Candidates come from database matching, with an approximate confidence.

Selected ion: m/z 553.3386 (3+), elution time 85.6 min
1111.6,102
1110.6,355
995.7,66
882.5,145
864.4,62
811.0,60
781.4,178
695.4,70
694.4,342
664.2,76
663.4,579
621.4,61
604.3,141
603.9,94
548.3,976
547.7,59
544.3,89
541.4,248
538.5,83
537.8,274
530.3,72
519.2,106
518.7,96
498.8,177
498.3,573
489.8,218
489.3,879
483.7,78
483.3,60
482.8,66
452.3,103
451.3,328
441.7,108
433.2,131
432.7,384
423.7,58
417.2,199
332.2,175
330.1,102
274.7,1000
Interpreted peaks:
y1 +K(tmtpro) 451.3
y2 +P 548.3
y2++ 274.7
y3 +D 663.4
y3++ 332.2
y6++ +STL 482.8
b3 +(tmtpro)-YLL 694.4
b4 +S 781.4
b5 +T 882.5
b5++ 441.7
b6 +L 995.7
b6++ 498.3
b7 +D 1110.6
b8++ +P 604.3
b5-H2O 864.4
b5-H2O++ 432.7
b6-H2O++ 489.3
y1 iso1 452.3
y3 iso1 664.2
b3 iso1 695.4
b7 iso1 1111.6
Peptide call: (tmtpro)-YLLSTLDPK(tmtpro)
P(correct): 99%
Other contenders: n/a
Modifications: a TMTpro tag on the N-terminus and a TMTpro tag on K9
Theoretical neutral mass: 1656.9948 Da
Precursor mass error: -0.5 ppm
Matched intensity: 75%
Protein match: Putative lipoprotein (KY5_0523c, A0A291Q1C1)
Residues: 210-218
Precursor neutral mass: 1656.994 Da

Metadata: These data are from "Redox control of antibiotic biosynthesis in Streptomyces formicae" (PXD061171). Species of origin: Streptomyces formicae. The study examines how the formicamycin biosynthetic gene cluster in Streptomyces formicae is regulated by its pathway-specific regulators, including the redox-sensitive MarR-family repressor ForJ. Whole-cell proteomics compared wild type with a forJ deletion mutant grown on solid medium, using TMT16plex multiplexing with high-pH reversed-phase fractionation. Sample conditions: material: whole-cell biomass; medium: SFM agar; time: 5 days growth. The sample was digested using trypsin. Instrument = Orbitrap Eclipse; fragmentation = CID. Fragment tolerance: 0.5 m/z.